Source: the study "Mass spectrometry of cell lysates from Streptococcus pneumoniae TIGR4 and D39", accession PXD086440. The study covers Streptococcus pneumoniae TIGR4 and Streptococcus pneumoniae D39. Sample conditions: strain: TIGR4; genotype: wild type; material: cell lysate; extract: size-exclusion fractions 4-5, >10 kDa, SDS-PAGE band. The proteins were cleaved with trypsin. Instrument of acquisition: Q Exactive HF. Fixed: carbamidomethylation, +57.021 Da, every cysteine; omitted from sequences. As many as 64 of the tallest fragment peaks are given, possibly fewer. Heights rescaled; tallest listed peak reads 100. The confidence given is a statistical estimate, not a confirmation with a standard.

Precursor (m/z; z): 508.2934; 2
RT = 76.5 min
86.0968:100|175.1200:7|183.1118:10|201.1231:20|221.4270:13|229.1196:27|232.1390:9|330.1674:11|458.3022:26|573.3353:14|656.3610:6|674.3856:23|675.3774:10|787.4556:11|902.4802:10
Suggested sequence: IDITDLLGR (0.99)
Modified residues: none | Theoretical neutral mass: 1014.5710 Da | Precursor error: +1.3 ppm | Explained intensity: 89% | Bond coverage: 7 of 8 | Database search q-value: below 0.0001 | Species: Streptococcus pneumoniae | Order not fixed by the main ion series: none
Fragment annotation:
- 86.10: Imm-L/I
- 175.12: y1
- 201.12: a2
- 229.12: b2
- 232.14: y2
- 330.17: DIT internal
- 458.30: y4
- 573.34: y5
- 656.36: y6-H2O
- 674.39: y6
- 787.46: y7
- 902.48: y8